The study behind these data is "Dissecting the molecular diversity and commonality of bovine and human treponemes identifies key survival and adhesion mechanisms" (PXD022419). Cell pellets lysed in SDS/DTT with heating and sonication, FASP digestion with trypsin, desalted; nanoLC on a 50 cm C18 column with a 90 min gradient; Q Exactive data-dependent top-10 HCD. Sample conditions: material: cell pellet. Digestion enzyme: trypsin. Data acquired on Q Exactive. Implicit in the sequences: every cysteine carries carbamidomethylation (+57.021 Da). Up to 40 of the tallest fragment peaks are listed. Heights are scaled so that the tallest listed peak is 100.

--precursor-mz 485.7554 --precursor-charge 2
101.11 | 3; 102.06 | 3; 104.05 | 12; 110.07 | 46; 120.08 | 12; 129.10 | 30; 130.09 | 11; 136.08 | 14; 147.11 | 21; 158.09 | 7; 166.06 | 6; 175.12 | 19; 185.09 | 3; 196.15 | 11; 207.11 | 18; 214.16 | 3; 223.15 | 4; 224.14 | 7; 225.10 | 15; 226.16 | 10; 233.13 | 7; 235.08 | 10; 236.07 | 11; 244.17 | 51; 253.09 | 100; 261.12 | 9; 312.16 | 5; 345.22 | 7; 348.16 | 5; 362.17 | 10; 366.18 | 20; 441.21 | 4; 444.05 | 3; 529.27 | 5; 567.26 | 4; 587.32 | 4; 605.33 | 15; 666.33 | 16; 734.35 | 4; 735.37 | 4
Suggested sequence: DHIPYTPK
Assignment confidence: 0.99
Mods: none
Monoisotopic mass: 969.4920 Da
Precursor mass error: +4.4 ppm
Share of listed intensity explained: 69%
Cleavages seen: 5 of 7
Observed mass: 969.496 Da
Annotation:
101.11 | 3 K immonium; 102.06 | 3 n/a; 104.05 | 12 n/a; 110.07 | 46 H immonium; 120.08 | 12 n/a; 129.10 | 30 y1-18; 130.09 | 11 y1-17; 136.08 | 14 Y immonium; 147.11 | 21 y1; 158.09 | 7 n/a; 166.06 | 6 n/a; 175.12 | 19 n/a; 185.09 | 3 n/a; 196.15 | 11 n/a; 207.11 | 18 n/a; 214.16 | 3 n/a; 223.15 | 4 n/a; 224.14 | 7 n/a; 225.10 | 15 a2; 226.16 | 10 y2-18; 233.13 | 7 internal-PY-28; 235.08 | 10 b2-18; 236.07 | 11 n/a; 244.17 | 51 y2; 253.09 | 100 b2; 261.12 | 9 internal-PY; 312.16 | 5 n/a; 345.22 | 7 y3; 348.16 | 5 n/a; 362.17 | 10 internal-PYT; 366.18 | 20 b3; 441.21 | 4 n/a; 444.05 | 3 n/a; 529.27 | 5 n/a; 567.26 | 4 n/a; 587.32 | 4 y5-18; 605.33 | 15 y5; 666.33 | 16 n/a; 734.35 | 4 n/a; 735.37 | 4 n/a